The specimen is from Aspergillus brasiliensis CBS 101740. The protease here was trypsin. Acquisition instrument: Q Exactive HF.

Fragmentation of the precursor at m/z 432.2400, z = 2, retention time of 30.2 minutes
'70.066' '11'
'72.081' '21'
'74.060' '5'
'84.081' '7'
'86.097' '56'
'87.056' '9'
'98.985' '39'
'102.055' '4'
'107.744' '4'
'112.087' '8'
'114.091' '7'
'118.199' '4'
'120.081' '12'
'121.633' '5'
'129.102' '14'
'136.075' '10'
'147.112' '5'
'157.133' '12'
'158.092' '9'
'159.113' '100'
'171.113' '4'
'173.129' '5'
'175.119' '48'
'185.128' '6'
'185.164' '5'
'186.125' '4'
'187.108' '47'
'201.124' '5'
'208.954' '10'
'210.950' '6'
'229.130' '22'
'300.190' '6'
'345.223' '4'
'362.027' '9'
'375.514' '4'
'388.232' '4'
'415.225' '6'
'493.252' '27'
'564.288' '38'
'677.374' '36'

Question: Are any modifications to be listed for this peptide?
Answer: No reportable modification.

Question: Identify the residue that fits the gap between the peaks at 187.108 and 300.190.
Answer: The residue mass of leucine or isoleucine (L/I) is 113.084, which matches the gap of 113.082.

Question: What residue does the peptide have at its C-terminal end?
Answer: Residue: arginine (R).

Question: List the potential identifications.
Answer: SVLAGNFR
Match confidence: very likely

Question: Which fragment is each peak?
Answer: 175.119 = y1 | 493.252 = y4 | 564.288 = y5 | 677.374 = y6 | 187.108 = b2 | 300.190 = b3 | 158.092 = y1-NH3 | 159.113 = a2 | 157.133 = int LA-CO | 185.128 = int LA | 72.081 = Imm-V | 86.097 = Imm-L/I | 87.056 = Imm-N | 112.087 = Imm-R-NH3 | 120.081 = Imm-F